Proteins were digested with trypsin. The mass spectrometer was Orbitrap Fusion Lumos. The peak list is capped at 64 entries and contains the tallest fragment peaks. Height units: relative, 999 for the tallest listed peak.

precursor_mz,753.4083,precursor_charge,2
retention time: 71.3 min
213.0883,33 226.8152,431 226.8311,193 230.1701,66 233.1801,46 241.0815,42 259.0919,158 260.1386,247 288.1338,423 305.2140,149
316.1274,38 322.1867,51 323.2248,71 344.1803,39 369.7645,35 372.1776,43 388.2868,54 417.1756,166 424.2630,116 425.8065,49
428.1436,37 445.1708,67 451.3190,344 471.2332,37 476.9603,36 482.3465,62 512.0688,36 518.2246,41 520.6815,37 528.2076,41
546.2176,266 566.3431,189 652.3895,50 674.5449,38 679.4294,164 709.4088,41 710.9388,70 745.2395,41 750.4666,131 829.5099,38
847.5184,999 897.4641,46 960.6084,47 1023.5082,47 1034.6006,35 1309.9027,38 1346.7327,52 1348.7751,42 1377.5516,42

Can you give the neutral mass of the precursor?
First m/z − 1.00728, then × 2: 1504.802 Da.

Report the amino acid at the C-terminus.
Lysine (K)

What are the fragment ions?
  451.3190 y1
  566.3431 y2
  679.4294 y3
  750.4666 y4
  847.5184 y5
  424.2630 y5^2+
  960.6084 y6
  288.1338 b2
  417.1756 b3
  546.2176 b4
  829.5099 y5-18
  528.2076 b4-18
  260.1386 a2
  518.2246 a4
  241.0815 int EE-18
  259.0919 int EE
  316.1274 int WE
  372.1776 int EEI
  445.1708 int WEE
  305.2140 cleaved tag

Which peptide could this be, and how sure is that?
TWEEIPALDK(tmtpro)
Chance of being right: 99%

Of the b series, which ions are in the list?
b2, b3 and b4.